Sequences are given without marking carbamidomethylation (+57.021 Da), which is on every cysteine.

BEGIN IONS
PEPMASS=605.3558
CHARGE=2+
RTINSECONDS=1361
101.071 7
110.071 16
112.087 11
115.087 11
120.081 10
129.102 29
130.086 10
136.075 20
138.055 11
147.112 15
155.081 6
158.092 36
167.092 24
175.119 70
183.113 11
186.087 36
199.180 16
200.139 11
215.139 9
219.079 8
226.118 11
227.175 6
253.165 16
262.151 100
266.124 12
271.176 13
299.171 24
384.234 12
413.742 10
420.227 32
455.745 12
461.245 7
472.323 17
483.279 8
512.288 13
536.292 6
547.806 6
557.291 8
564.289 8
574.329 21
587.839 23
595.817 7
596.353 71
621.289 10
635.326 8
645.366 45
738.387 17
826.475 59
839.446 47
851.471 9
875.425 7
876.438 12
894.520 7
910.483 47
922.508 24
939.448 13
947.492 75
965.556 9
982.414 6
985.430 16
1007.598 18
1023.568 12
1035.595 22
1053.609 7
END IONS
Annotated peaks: y(1) at 175.119, y(4) at 472.323, y(7) at 826.475, y(7)++ at 413.742, b(3) at 384.234, b(6) at 738.387, b(7) at 851.471, b(8) at 922.508, b(9) at 1035.595, y(1)-NH3 at 158.092, y(2)-NH3 at 271.176, y(8)-NH3 at 965.556, y(8)-NH3++ at 483.279, a(1) at 101.071, a(2) at 200.139, a(9) at 1007.598, prec-H2O++ at 596.353, imm(R-NH3) at 112.087
Proposed peptide: QVRPQELALR
Confidence: 99%
Lower-ranked matches: none
Mods: none; Calculated mass: 1208.6990 Da; Bond coverage: 5 of 9; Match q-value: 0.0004; Protein's organism: Homo sapiens; Measured neutral mass: 1208.697 Da; Order taken from the database: Q1-R3, P4-E6

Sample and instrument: The sample was prepared from Homo sapiens. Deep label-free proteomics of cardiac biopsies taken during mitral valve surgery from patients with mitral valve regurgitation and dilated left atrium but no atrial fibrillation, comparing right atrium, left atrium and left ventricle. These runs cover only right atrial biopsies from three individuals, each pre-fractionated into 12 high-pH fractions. Conditions of this sample: material: right atrium biopsy; clinical group: mitral valve regurgitation; fraction: 11. Digestion was done with trypsin. Spectra were acquired by HCD fragmentation; the instrument was Q Exactive.